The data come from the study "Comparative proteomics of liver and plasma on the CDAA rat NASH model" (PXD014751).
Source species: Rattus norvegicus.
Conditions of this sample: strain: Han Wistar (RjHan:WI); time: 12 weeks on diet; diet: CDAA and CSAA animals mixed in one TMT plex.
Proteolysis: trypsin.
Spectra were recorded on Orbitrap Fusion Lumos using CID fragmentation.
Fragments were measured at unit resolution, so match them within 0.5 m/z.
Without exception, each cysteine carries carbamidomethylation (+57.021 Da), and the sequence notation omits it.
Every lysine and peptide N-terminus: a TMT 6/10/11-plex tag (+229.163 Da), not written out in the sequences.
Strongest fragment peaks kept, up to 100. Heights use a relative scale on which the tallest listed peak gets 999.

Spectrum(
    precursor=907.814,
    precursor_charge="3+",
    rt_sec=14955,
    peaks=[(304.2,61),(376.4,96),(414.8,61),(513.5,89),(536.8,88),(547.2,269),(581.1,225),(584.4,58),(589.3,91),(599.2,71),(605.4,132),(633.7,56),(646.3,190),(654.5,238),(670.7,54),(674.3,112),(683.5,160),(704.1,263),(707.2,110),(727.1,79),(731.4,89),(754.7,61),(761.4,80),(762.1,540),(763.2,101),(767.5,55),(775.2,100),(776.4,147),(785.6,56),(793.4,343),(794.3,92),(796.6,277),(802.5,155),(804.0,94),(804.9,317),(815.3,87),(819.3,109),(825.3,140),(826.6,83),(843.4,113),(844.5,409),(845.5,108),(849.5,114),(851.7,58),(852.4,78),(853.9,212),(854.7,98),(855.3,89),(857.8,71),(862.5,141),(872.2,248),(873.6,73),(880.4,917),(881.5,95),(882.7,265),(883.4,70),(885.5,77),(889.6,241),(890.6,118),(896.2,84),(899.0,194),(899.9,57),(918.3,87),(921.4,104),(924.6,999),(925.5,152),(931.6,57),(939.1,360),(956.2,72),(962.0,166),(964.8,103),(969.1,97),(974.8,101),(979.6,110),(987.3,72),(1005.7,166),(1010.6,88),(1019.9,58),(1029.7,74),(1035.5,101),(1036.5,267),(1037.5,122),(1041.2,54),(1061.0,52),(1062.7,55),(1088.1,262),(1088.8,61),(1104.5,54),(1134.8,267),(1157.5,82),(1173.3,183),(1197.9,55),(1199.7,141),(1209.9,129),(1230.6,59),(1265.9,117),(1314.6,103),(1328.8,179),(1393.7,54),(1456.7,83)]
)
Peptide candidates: {"GIIAVLQPIMQEYGVSFVNEER": "99%"}
Formula: C120[13C]4H198N29[15N]O36S; Monoisotopic mass: 2720.4410 Da; Bond coverage: 15 of 21; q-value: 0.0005; Source protein: Cytochrome P450 2B3 (Cyp2b3, P13107); Location: 99-120; Species: Rattus norvegicus
Peaks accounted for: 304.2 [y2], 547.2 [y4], 646.3 [y5], 793.4 [y6], 880.4 [y7], 979.6 [y8], 1036.5 [y9], 1199.7 [y10], 1456.7 [y12], 1019.9 [y17++], 513.5 [b3], 584.4 [b4], 683.5 [b5], 796.6 [b6], 924.6 [b7], 1134.8 [b9], 1265.9 [b10], 762.1 [b12++], 843.4 [b13++], 872.2 [b14++], 921.4 [b15++], 1088.1 [b18++], 776.4 [y6-NH3], 956.2 [b16-H2O++], 1029.7 [b17-H2O++], 881.5 [y7 iso1], 925.5 [b7 iso1], 1037.5 [y9 iso1]